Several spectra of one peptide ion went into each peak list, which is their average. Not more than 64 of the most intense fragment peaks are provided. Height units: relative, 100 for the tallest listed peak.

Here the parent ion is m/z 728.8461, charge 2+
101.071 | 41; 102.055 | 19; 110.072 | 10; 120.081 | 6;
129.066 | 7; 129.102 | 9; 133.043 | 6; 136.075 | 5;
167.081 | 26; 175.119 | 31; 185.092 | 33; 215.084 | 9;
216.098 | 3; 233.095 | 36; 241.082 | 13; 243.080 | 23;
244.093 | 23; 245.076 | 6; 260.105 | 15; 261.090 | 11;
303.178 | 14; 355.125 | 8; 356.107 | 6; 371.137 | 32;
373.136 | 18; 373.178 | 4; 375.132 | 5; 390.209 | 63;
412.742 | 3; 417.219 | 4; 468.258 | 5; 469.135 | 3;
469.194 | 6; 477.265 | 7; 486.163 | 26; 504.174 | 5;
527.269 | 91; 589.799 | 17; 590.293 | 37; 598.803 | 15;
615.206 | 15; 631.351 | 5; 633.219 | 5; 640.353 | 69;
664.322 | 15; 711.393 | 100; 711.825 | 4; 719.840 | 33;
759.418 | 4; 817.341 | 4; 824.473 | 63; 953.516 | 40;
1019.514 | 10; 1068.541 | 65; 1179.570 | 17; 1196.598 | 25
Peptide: EMQDELALHSQR - 99%
Theoretical neutral mass: 1455.6776 Da
Share of listed intensity explained: 87%
Organism: Escherichia coli
Residues whose order the peaks leave open: none
Ion assignments:
711.39  y6
527.27  y4
640.35  y5
1068.54  y9
824.47  y7
390.21  y3
101.07  Imm-Q
953.52  y8
590.29  y10-17^2
233.10  a2
719.84  precursor-18^2
371.14  b3-18
175.12  y1
486.16  b4-18
1196.60  y10
243.08  b2-18
244.09  QD internal
102.06  a1
373.14  QDE internal
589.80  y10-18^2
1179.57  y10-17
664.32  y11^2
598.80  y10^2
615.21  b5-18
260.11  MQ internal
303.18  y2
261.09  b2
110.07  Imm-H
355.13  QDE-18 internal
477.27  y8^2
245.08  DE internal
375.13  MQD internal
633.22  b5
468.26  y8-18^2
504.17  b4
817.34  b7
373.18  y3-17
412.74  y7^2
216.10  SQ internal

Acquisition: Sample organism: Escherichia coli. Ion dissociation was performed by HCD.